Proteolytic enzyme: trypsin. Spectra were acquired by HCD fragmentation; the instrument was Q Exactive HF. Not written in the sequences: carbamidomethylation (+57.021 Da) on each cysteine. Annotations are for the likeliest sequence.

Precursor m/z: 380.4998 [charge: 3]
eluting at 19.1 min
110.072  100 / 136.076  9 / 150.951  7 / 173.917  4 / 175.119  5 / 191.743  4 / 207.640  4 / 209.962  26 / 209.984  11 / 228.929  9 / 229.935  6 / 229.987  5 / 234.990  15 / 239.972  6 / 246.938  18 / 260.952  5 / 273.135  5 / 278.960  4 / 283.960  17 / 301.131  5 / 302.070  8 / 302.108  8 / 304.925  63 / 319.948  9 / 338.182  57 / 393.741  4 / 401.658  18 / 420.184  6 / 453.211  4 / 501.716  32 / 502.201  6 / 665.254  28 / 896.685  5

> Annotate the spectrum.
[(110.072, "immonium H"), (136.076, "immonium Y"), (175.119, "y1"), (273.135, "a2"), (301.131, "b2"), (338.182, "y2"), (401.658, "b6^2"), (420.184, "y6^2"), (453.211, "y3"), (501.716, "y7^2")]

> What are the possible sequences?
HYDRDDYR, probability 99%

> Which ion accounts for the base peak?
m/z 110.072 = immonium H; the immonium ion of histidine.

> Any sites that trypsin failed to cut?
Cleavage did not occur after R4; the total is 1.

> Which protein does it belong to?
(thale cress) hypothetical protein (AT9943_LOCUS17619, A0A7G2F675), residues 211 to 218 (other genes whose proteins hold it: 2).

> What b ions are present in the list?
b2 and b6.